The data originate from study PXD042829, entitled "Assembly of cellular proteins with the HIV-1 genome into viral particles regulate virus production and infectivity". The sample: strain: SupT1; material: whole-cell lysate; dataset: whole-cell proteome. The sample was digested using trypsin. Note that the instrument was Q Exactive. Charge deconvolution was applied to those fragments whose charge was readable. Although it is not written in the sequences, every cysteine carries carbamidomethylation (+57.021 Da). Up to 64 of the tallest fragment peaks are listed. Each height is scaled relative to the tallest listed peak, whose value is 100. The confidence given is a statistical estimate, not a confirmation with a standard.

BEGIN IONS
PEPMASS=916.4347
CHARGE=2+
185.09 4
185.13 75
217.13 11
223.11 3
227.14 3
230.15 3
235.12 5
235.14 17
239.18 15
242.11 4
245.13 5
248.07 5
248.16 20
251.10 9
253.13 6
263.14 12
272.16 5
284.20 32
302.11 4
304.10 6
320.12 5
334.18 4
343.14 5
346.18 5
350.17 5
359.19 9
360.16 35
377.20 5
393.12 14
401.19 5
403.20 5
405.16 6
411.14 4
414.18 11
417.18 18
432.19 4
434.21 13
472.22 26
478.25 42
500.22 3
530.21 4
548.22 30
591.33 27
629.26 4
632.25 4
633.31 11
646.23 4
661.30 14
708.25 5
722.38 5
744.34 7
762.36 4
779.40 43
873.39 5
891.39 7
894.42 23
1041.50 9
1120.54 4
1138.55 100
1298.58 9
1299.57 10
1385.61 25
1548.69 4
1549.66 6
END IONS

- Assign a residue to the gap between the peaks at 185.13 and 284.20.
  Difference 99.07, in line with valine (V) (residue mass 99.07).

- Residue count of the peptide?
  16 amino acid residues.

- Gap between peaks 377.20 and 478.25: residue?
  Subtraction gives 101.05, which matches the residue mass of threonine (T) (101.05).

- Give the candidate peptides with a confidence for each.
  IAVYSCPFDGMITETK (firm, 99%)

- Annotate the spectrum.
  185.13 [b2], 217.13 [PF-CO internal], 223.11 [YS-CO internal], 230.15 [y2-H2O], 235.14 [VY-CO internal], 245.13 [PF internal], 248.07 [SC internal], 248.16 [y2], 251.10 [YS internal], 263.14 [VY internal], 284.20 [b3], 304.10 [DGM internal], 320.12 [FDG internal], 334.18 [AVY internal], 350.17 [VYS internal], 359.19 [y3-H2O], 360.16 [PFD internal], 377.20 [y3], 393.12 [YSC-H2O internal], 403.20 [GMIT internal], 405.16 [CPF internal], 411.14 [YSC internal], 417.18 [PFDG internal], 478.25 [y4], 548.22 [PFDGM internal], 591.33 [y5], 661.30 [PFDGMI internal], 722.38 [y6], 779.40 [y7], 894.42 [y8], 1041.50 [y9], 1120.54 [y10-H2O], 1138.55 [y10], 1298.58 [y11], 1299.57 [y11 13C], 1385.61 [y12], 1548.69 [y13]

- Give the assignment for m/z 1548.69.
  Peak at m/z 1548.69, assigned y13: the last 13 residues (YSCPFDGMITETK), charge 1+.

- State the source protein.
  T-complex protein 1 subunit theta (CCT8, P50990), residues 239 to 254.